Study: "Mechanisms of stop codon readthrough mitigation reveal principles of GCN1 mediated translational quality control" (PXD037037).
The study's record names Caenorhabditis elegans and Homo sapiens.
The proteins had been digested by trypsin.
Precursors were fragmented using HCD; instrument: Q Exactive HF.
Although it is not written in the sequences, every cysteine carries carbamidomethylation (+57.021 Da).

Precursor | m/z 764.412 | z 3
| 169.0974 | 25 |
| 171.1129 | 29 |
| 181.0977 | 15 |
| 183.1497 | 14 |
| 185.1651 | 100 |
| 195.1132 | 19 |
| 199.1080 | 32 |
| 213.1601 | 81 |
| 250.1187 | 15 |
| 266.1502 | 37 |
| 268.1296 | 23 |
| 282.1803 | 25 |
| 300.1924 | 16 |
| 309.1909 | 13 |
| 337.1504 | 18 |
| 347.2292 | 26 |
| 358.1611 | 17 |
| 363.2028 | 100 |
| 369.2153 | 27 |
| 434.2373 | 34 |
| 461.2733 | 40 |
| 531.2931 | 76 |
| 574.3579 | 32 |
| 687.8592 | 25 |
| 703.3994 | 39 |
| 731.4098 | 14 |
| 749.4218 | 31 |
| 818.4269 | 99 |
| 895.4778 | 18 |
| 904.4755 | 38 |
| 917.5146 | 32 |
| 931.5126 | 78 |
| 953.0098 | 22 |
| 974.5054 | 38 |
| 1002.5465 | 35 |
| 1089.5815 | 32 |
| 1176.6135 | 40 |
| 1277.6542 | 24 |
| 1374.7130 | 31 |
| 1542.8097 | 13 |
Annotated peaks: y3 +SLK (347.2292), y4 +N (461.2733), y5 +L (574.3579), y6 +E (703.3994), y7 +D (818.4269), y8 +I (931.5126), y9 +A (1002.5465), y10 +S (1089.5815), y11 +S (1176.6135), y12 +T (1277.6542), y13 +P (1374.7130), y13(2+) (687.8592), y15 +PA (1542.8097), y18(2+) +PPA (904.4755), y19(2+) +P (953.0098), b2 +VL (213.1601), b3 +S (300.1924), b8 (749.4218), b10 +PA (917.5146), y18-H2O(2+) (895.4778), b3-H2O (282.1803), b4-H2O (369.2153), b8-H2O (731.4098), a2 (185.1651), internal PA (169.0974), internal PT-CO (171.1129), internal PT-H2O (181.0977), internal PP (195.1132), internal PT (199.1080), internal PPA (266.1502), internal IDE (358.1611), internal PPPA (363.2028), internal PPAPA (434.2373), internal PPPAPA (531.2931)
Peptide call: VLSSPPPAPAPTSSAIDELNSLK
P(correct): 99%
Other contenders: none close
Mods: none; Source protein: Mitochondrial import inner membrane translocase subunit TIM50 (scpl-4, Q22647); Precursor neutral mass: 2290.214 Da; Stretches of unproven order: V1-L2, P6-A8, P9-A10, S21-K23